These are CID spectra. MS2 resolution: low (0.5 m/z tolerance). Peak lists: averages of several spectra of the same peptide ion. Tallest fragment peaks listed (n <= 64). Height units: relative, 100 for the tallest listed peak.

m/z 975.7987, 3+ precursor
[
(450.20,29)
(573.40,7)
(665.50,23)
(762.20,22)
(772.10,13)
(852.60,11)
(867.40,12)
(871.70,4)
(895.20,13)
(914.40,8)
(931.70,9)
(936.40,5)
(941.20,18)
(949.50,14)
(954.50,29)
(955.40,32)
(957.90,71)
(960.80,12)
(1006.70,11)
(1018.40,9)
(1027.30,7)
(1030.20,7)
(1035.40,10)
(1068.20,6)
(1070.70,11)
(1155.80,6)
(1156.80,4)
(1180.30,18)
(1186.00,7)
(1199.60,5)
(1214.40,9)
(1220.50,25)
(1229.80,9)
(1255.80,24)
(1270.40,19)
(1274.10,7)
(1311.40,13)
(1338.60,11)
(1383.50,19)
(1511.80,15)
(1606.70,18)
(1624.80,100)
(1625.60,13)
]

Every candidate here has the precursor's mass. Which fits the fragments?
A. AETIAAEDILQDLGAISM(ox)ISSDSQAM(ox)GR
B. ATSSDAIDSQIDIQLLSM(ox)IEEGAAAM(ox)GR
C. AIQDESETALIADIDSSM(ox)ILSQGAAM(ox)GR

A, sequence AETIAAEDILQDLGAISM(ox)ISSDSQAM(ox)GR.

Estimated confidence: 0.99
Fragment ions: 450.20: y4, 665.50: y6, 867.40: y8, 954.50: y9, 1214.40: y11, 772.10: y15(2+), 1006.70: y19(2+), 1220.50: y23(2+), 914.40: b9, 1027.30: b10, 1155.80: b11, 1270.40: b12, 1383.50: b13, 1511.80: b15, 1624.80: b16, 1030.20: b20(2+), 1274.10: b25(2+), 762.20: y7-18, 936.40: y9-18, 941.20: y18-18(2+), 1229.80: b24-18(2+), 1338.60: b26-18(2+), 1156.80: b11 iso1